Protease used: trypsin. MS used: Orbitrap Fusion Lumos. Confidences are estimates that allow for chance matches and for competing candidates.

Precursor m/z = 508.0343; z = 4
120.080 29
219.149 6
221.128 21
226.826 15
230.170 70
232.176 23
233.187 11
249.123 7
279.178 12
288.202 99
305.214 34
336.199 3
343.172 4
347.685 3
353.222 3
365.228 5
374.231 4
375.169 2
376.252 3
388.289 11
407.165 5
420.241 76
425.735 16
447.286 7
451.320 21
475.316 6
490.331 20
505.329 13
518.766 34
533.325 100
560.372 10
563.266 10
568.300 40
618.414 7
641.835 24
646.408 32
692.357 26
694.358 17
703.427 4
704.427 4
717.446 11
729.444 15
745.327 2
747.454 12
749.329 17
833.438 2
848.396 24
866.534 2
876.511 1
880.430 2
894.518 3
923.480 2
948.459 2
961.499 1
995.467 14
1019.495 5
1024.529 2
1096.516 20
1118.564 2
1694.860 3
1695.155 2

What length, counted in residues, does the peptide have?
15 residues in total.

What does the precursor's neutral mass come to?
Applying (m/z − 1.00728) × 4 yields 2028.108 Da.

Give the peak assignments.
288.20 y2+ +LR; 694.36 y6+; 347.69 y6++; 425.74 y7++ +R; 518.77 y9++ +AD; 568.30 y10++ +V; 641.84 y11++ +F; 692.36 y12++ +T; 420.24 b1+ +(tmtpro)-D; 533.33 b2+ +L; 646.41 b3+ +I; 747.45 b4+ +T; 894.52 b5+ +F; 833.44 y7-NH3+; 948.46 y8-NH3+; 1019.50 y9-NH3+; 1118.56 y10-NH3+; 729.44 b4-H2O+; 876.51 b5-H2O+; 505.33 a2+; 618.41 a3+; 866.53 a5+; 221.13 internal-TF-CO; 249.12 internal-TF; 343.17 internal-ADR; 407.17 internal-PGHD; 120.08 immonium F; 305.21 whole tag

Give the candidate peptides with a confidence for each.
(tmtpro)-DLITFVADRPGHDLR (high, 99%)

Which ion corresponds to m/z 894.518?
At m/z 894.518 the ion is b5+, which denotes the first 5 residues (DLITF), charge 1+.

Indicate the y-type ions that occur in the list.
y2, y6, y7, y9, y10, y11 and y12.

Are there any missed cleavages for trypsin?
No.